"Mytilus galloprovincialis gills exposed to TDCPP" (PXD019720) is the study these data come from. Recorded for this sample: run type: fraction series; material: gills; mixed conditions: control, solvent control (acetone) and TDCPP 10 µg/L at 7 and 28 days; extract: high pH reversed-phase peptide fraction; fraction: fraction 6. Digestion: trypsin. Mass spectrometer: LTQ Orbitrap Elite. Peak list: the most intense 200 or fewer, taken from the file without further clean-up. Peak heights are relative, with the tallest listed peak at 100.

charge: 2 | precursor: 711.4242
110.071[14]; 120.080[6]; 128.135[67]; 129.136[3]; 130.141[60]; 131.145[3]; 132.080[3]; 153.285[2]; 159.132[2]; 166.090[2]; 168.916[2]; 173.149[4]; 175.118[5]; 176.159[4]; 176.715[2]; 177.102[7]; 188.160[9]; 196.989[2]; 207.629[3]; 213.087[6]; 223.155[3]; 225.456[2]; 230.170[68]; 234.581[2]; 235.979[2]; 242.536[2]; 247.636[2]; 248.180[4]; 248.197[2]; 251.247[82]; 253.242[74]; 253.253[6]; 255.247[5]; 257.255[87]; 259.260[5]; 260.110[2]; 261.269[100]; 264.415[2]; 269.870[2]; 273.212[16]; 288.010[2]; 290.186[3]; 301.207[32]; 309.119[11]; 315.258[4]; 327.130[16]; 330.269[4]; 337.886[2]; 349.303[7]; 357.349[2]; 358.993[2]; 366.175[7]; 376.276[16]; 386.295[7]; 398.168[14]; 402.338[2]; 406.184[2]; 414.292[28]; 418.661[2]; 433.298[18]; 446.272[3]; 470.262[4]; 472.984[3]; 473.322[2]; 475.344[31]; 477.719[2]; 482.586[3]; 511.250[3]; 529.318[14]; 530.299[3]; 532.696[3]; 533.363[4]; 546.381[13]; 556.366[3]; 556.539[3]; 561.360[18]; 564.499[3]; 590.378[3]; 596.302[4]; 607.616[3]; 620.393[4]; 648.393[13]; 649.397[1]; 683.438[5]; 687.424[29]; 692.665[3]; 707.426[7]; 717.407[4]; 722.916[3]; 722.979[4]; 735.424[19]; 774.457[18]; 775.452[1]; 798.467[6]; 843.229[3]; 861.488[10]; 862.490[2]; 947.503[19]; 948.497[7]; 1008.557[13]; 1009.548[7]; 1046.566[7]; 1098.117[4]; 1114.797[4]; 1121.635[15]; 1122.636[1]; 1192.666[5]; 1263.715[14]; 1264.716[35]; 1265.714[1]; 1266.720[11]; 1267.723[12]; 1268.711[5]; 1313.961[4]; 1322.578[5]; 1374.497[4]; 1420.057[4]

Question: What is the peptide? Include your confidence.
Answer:
- [+229.1629]-ALFSSPDVK[+229.1629] (0.99)

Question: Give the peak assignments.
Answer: 376.276 is y1; 475.344 is y2; 687.424 is y4; 774.457 is y5; 861.488 is y6; 1008.557 is y7; 1121.635 is y8; 301.207 is b1; 414.292 is b2; 561.360 is b3; 648.393 is b4; 735.424 is b5; 947.503 is b7; 1046.566 is b8; 717.407 is b5-H2O; 273.212 is a1; 386.295 is a2; 533.363 is a3; 620.393 is a4; 707.426 is a5; 120.080 is imm F; 230.170 is intact tag; 128.135 is reporter ion; 129.136 is reporter ion; 130.141 is reporter ion; 131.145 is reporter ion; 649.397 is b4 13C; 862.490 is y6 13C; 1122.636 is y8 13C